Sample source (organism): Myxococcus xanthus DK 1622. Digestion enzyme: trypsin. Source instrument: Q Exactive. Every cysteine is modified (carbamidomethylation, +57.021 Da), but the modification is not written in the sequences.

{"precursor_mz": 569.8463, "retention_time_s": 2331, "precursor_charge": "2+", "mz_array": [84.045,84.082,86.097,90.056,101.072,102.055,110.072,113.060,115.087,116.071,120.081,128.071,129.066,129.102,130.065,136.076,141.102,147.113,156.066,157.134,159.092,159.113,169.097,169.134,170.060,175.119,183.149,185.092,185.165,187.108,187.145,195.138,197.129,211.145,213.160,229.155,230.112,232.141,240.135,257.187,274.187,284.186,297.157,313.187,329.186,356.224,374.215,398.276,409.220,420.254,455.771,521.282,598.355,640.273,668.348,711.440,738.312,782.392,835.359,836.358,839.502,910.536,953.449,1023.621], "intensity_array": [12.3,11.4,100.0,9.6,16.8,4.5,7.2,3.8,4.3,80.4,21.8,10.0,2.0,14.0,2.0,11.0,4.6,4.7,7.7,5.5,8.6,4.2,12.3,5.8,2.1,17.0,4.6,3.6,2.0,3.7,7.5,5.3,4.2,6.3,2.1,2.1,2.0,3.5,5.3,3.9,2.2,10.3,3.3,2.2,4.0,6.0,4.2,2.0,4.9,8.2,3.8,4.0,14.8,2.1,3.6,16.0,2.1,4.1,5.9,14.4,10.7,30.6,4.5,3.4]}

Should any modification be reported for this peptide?
No, nothing to report.

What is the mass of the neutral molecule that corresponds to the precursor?
1137.678 Da [(m/z − 1.00728) × 2].

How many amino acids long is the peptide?
Length: 11 residues.

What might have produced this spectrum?
KAVVEAIQAIP
How sure: 0.99

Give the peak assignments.
84.045 = E-H2O immonium, 84.082 = K-NH3 immonium, 86.097 = L/I immonium, 101.072 = Q immonium, 102.055 = E immonium, 116.071 = y1, 211.145 = y2-H2O, 229.155 = y2, 313.187 = internal-AIQ, 356.224 = b7^2, 398.276 = b4, 420.254 = b8^2, 455.771 = b9^2, 598.355 = b6, 711.440 = b7, 839.502 = b8, 910.536 = b9, 1023.621 = b10

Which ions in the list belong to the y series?
y1 and y2.

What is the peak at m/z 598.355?
At m/z 598.355: b6, corresponding to the first 6 residues (KAVVEA), charge 1+.

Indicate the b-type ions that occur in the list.
b4, b6, b7, b8, b9 and b10.